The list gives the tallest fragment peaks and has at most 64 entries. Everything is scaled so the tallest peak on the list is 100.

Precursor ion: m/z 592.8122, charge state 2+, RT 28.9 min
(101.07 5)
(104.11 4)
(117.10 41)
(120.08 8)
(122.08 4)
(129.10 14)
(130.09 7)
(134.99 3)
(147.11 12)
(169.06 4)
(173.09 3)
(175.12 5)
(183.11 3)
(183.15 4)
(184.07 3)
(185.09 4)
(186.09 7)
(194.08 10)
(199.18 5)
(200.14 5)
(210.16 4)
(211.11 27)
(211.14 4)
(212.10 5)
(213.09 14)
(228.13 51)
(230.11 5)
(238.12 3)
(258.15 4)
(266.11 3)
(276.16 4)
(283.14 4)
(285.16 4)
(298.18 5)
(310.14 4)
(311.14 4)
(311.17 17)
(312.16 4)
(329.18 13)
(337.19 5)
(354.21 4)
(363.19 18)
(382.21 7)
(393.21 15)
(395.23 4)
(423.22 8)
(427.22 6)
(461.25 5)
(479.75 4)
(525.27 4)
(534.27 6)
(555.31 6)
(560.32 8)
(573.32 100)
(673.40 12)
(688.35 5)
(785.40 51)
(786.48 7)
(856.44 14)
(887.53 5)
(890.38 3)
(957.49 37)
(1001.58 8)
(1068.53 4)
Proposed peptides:
#1 VQTAPDPLSEK, 0.99
Elemental formula: C51H85N13O19; Theoretical neutral mass: 1183.6085 Da; Precursor mass error: +1.2 ppm; Share of listed intensity explained: 72%; Cleavages seen: 8 of 10; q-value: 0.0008; Precursor neutral mass: 1183.610 Da; Order not fixed by the main ion series: V1-Q2, P7-L8
Assigned peaks:
573.32 y5
785.40 y7
228.13 b2
957.49 y9
211.11 b2-NH3
363.19 y3
311.17 b3-H2O
393.21 y7^2+
213.09 int. PD
856.44 y8
129.10 y1-H2O
329.18 b3
147.11 y1
423.22 int. PDPL
382.21 b4-H2O
130.09 y1-NH3
555.31 y5-H2O
534.27 y10-H2O^2+
427.22 int. PLSE
688.35 y6
200.14 a2
212.10 int. QT-H2O
298.18 int. PLS
230.11 int. QT
101.07 imm Q
211.14 int. PL
185.09 int. PD-CO
310.14 int. PDP
276.16 y2
1068.53 y10-NH3
258.15 y2-H2O
312.16 b3-NH3
183.15 int. PL-CO
173.09 int. TA

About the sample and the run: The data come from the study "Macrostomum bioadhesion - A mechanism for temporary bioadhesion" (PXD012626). Species sampled: Macrostomum lignano. The proteins were cleaved with trypsin. Instrument: Q Exactive; fragmentation: HCD.